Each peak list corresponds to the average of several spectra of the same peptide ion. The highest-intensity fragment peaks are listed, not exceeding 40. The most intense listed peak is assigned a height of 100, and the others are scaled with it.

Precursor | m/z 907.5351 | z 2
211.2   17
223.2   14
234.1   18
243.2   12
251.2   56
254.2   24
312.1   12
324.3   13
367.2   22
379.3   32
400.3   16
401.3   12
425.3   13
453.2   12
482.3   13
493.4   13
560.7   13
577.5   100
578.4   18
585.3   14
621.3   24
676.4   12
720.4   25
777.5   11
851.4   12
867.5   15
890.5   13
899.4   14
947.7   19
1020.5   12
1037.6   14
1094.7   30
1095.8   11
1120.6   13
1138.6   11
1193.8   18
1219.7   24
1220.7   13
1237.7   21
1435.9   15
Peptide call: LHQNQVFGLTVPL(+6)ITK, almost certain, 99%
Modifications: a heavy SILAC label on L13
Marked peaks: 577.5 [y5+], 251.2 [b2+], 379.3 [b3+], 1094.7 [y10+], 720.4 [b6+], 1219.7 [b11-H2O+], 621.3 [b5+], 1237.7 [b11+], 947.7 [y9+], 1193.8 [y11+], 234.1 [b2-NH3+], 578.4 [y5+ iso1], 867.5 [b7+], 1435.9 [y13+ or b13-H2O+], 1037.6 [b9+], 223.2 [a2+], 1120.6 [b10-H2O+], 493.4 [b4+], 676.4 [y6+], 1020.5 [b9-NH3+], 777.5 [y7+], 1138.6 [b10+], 1095.8 [y10+ iso1]

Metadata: The sample under study is from Escherichia coli. For these spectra the fragmentation method was HCD. MS2 resolution: low (0.5 m/z tolerance).